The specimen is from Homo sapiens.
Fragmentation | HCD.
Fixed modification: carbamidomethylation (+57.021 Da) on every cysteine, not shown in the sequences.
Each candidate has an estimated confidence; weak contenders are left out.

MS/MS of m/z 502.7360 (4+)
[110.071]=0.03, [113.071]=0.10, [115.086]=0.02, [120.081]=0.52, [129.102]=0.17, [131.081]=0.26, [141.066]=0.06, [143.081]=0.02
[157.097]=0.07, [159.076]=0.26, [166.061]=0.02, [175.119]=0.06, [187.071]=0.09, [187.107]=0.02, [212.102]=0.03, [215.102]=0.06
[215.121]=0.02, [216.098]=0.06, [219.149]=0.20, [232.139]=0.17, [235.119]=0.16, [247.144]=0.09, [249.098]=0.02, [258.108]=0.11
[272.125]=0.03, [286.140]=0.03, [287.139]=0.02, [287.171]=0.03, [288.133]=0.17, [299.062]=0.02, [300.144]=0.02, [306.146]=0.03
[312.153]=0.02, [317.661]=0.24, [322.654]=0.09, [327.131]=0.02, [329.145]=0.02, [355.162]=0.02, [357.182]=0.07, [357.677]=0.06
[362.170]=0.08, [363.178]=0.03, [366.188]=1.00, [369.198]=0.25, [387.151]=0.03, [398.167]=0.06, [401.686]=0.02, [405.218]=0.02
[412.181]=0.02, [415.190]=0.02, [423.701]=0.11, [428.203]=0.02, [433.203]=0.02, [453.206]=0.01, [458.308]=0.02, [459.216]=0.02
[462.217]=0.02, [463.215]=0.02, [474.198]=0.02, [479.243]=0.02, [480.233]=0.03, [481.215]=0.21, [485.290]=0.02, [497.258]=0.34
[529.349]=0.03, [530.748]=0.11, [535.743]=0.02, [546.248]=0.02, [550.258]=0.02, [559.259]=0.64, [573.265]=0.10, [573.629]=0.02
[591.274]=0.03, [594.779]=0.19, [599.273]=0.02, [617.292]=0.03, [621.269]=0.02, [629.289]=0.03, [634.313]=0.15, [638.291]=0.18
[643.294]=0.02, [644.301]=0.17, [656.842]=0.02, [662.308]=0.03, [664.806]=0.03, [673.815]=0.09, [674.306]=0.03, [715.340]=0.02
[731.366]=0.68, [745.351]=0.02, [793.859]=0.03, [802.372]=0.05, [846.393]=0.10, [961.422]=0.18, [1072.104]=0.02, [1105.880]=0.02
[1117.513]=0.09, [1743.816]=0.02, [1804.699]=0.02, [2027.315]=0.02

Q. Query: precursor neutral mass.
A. Applying (m/z − 1.00728) × 4 yields 2006.915 Da.

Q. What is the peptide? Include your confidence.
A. GTFVDAAASAGVDDPHQHGR
Reliability: 0.99

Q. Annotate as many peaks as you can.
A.
110.071 imm(H)
115.086 int. AA-CO
120.081 imm(F)
129.102 int. GV-CO
131.081 a(2)
141.066 b(2)-H2O
143.081 int. AA
157.097 int. GV
159.076 b(2)
175.119 y(1)
187.071 int. DA
187.107 int. VD-CO
215.102 int. VD
216.098 int. SAG
219.149 int. FV-CO
232.139 y(2)
235.119 int. PH
247.144 int. FV
258.108 int. DAA
272.125 int. GVD
286.140 int. VDA
288.133 b(3)-H2O
306.146 b(3)
317.661 y(5)²⁺
329.145 int. DAAA
357.677 y(6)-NH3²⁺
362.170 int. FVD
363.178 int. PHQ
366.188 y(6)²⁺
369.198 y(3)
387.151 int. GVDD
405.218 b(4)
415.190 y(7)-NH3²⁺
423.701 y(7)²⁺
463.215 int. TFVD
479.243 y(4)-H2O
480.233 y(4)-NH3
481.215 y(8)²⁺
497.258 y(4)
530.748 y(9)²⁺
550.258 y(10)-H2O²⁺
559.259 y(10)²⁺
573.265 b(6)-H2O
591.274 b(6)
594.779 y(11)²⁺
617.292 y(18)³⁺
629.289 y(12)-H2O²⁺
634.313 y(5)
638.291 y(12)²⁺
644.301 b(7)-H2O
662.308 b(7)
664.806 y(13)-H2O²⁺
673.815 y(13)²⁺
715.340 b(8)-H2O
731.366 y(6)
802.372 y(16)²⁺
846.393 y(7)
961.422 y(8)
1117.513 y(10)

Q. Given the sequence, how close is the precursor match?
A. Calc. m/z 502.7371, error -2.3 ppm.

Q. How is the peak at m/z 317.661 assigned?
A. Ion y(5)²⁺ is the peak at m/z 317.661: the last 5 residues (HQHGR), charge 2+.